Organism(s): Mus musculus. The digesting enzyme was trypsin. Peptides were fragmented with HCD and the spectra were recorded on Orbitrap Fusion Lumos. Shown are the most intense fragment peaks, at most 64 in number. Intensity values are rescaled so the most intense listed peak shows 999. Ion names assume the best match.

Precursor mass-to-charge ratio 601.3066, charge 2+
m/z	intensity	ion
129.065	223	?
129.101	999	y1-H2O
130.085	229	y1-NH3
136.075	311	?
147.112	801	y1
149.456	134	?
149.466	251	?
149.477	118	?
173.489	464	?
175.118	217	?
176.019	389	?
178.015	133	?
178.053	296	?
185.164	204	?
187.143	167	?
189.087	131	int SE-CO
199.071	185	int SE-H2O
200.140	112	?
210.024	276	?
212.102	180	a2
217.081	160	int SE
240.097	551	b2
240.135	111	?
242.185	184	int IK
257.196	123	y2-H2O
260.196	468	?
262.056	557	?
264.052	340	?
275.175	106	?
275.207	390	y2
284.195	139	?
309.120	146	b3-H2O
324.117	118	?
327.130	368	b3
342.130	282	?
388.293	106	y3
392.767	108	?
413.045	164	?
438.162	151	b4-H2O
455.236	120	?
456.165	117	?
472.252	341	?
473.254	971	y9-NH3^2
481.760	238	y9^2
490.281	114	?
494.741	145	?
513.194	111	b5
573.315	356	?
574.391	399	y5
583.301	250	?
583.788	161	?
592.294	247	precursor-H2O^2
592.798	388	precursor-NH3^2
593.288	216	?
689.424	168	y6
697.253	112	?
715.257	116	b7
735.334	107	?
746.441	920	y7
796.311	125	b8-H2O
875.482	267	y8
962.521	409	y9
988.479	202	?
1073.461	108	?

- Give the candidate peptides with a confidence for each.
  1. [Gln->pyro-Glu]-QQSEGDSVIKK (secure, 99%)

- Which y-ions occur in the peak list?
  y1, y2, y3, y5, y6, y7, y8 and y9.

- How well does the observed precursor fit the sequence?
  The error is 0.0 ppm, given a calculated m/z of 601.3066.

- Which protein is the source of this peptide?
  Thyroid hormone receptor interactor 11 (Trip11, B2RY51), residues 521 to 531.

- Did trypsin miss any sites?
  The number of missed sites is 1: after K10.